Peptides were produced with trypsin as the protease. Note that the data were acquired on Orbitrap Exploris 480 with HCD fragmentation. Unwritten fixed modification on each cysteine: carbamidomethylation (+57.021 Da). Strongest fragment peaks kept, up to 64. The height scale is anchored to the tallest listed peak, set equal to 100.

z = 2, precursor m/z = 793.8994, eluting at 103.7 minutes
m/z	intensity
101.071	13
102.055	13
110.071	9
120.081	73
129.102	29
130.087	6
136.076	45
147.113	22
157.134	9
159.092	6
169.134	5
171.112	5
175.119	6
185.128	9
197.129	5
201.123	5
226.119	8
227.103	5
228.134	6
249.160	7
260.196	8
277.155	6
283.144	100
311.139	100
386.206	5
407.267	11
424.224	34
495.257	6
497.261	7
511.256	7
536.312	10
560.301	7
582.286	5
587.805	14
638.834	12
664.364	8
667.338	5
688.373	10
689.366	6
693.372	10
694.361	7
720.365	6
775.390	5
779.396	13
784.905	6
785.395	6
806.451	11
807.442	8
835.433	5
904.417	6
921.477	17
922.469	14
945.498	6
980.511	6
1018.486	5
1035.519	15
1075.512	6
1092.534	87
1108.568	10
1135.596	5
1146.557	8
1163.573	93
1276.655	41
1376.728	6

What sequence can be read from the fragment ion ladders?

Precursor record: m/z 793.8994 | charge 2+ | neutral mass 1585.784 Da.

y series, C-terminal end first, starting from the mass of water plus a proton (19.018):
y1 147.113: +128.095 = K
y2 260.196: +113.083 = L/I
y3 407.267: +147.071 = F
y4 536.312: +129.045 = E
y5 664.364: +128.052 = Q
y7 921.477: +257.113 = perhaps A + W, or E + Q (order unknown)
y8 1035.519: +114.042 = N
y9 1092.534: +57.015 = G
y10 1163.573: +71.039 = A
y11 1276.655: +113.082 = L/I
MH+ minus the last y ion: 310.14 = perhaps F + Y (order unknown)

b series (read from the N-terminus; start 1.007, a proton):
b2 311.139: +310.132 = perhaps F + Y (order unknown)
b3 424.224: +113.085 = L/I
b4 495.257: +71.033 = A

The steps fix [gap 310.132]LAGN[gap 257.113]QEFLK, where a mass stands for residues that they leave open. Read L as L or I.

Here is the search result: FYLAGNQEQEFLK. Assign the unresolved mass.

Gap 310.132 -> FY (310.132)
Gap 257.113 -> QE (257.101)
Calculated mass 1585.778 Da; observed 1585.784 Da.

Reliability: confident
Peak assignments:
  147.113 y1 +K
  260.196 y2 +L
  407.267 y3 +F
  536.312 y4 +E
  664.364 y5 +Q
  921.477 y7 +QE
  1035.519 y8 +N
  1092.534 y9 +G
  1163.573 y10 +A
  582.286 y10²⁺
  1276.655 y11 +L
  638.834 y11²⁺
  720.365 y12²⁺ +Y
  311.139 b2 +FY
  424.224 b3 +L
  495.257 b4 +A
  129.102 y1-H2O
  130.087 y1-NH3
  775.390 y6-H2O
  1018.486 y8-NH3
  1075.512 y9-NH3
  1146.557 y10-NH3
  283.144 a2
  784.905 precursor-H2O²⁺
  785.395 precursor-NH3²⁺
  157.134 internal LA-CO
  185.128 internal LA
  249.160 internal YL-CO
  277.155 internal YL
  101.071 imm Q
  102.055 imm E
  120.081 imm F
  136.076 imm Y